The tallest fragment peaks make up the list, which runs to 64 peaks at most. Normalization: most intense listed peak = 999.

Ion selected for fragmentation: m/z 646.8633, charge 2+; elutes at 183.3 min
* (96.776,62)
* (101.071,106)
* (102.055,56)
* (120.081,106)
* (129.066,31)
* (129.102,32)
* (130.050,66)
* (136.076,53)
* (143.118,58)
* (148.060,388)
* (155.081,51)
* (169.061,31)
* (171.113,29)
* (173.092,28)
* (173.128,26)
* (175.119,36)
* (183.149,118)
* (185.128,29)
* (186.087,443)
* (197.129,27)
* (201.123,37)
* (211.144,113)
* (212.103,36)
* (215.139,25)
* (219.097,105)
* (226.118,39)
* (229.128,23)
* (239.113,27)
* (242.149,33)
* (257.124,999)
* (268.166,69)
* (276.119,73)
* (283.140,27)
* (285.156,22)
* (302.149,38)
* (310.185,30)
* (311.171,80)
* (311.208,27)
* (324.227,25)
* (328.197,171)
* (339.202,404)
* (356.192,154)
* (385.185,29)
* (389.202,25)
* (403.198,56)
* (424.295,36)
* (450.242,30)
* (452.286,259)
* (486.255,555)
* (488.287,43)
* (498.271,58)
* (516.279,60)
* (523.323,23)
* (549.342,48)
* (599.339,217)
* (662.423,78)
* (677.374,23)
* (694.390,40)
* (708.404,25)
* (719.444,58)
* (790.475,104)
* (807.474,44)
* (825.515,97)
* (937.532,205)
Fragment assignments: 148.060 y1 +E, 219.097 y2 +A, 276.119 y3 +G, 389.202 y4 +I, 486.255 y5 +P, 599.339 y6 +L, 937.532 y9 +PIQ, 186.087 b2 +AN, 257.124 b3 +A, 356.192 b4 +V, 694.390 b7 +PIQ, 807.474 b8 +L, 130.050 y1-H2O, 169.061 b2-NH3, 239.113 b3-H2O, 229.128 a3, 328.197 a4, 129.066 int(GA), 143.118 int(AV-CO), 171.113 int(AV), 183.149 int(PI-CO), 197.129 int(VP), 211.144 int(PI), 242.149 int(IQ), 268.166 int(AVP), 285.156 int(NAV), 324.227 int(LPI), 339.202 int(PIQ), 452.286 int(PIQL), 549.342 int(PIQLP), 662.423 int(PIQLPI), 101.071 Imm-Q, 102.055 Imm-E
Rank 1: ANAVPIQLPIGAE (confidence 0.75); or ANAVPIQIPIGAE (confidence 0.25)
These differ only by I and L, which have the same mass.

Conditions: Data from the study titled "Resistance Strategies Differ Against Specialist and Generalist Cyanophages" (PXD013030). Digestion of the proteins employed trypsin. The peptide ions were fragmented by HCD; the mass spectrometer was Q Exactive.